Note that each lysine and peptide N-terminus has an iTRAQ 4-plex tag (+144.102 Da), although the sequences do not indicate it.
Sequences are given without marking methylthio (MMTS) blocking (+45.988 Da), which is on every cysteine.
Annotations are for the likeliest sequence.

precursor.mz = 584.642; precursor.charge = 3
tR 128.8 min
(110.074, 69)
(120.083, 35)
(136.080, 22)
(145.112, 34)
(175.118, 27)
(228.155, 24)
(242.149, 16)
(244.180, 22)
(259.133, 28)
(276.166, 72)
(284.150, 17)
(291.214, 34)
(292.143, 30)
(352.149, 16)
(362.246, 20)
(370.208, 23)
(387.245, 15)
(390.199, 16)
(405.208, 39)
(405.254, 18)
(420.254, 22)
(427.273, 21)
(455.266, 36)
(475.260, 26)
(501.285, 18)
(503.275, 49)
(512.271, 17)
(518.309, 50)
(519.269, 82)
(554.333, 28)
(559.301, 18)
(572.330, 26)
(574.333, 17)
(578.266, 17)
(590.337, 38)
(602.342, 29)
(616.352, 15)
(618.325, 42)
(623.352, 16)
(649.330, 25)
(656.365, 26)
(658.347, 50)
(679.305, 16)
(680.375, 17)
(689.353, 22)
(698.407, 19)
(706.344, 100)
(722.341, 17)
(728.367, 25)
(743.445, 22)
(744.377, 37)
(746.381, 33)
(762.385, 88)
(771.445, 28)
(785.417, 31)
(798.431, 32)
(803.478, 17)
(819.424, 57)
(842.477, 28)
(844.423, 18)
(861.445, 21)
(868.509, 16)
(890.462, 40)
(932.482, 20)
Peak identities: y1 +R (175.118), y2 +T (276.166), y3 +E (405.208), y5 +MI (649.330), y6 +G (706.344), y7 +L (819.424), y8 +A (890.462), b1 +M[Oxidation] (292.143), b3 +IN (519.269), b4 +V (618.325), b6 +SG (762.385), b7 +V (861.445), b8 +A (932.482), b6-H2O (744.377), b7-NH3 (844.423), int ALG (242.149)
Best candidate: M[Oxidation]INVSGVALGMIETR with an M+1 precursor - 0.90; VPSVEEMVGLM[Oxidation]EK - 0.05
The evidence is split between these peptides.
Mods: oxidation on M1
Formula: C71[13C]3H131N20[15N]O23S2
Calculated mass: 1749.9239 Da
Bonds covered: 11 of 14

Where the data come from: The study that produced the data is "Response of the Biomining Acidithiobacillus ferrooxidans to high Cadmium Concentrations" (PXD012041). Sample organism: Acidithiobacillus ferrooxidans ATCC 53993. Recorded for this sample: strain: ATCC 53993; material: cells; itraq mix: control (114), adapted to 100 mM CdSO4 (115), 60 min shock in 75 mM CdSO4 (116). Peptides were produced with trypsin as the protease. Mass spectrometer used: TripleTOF 5600.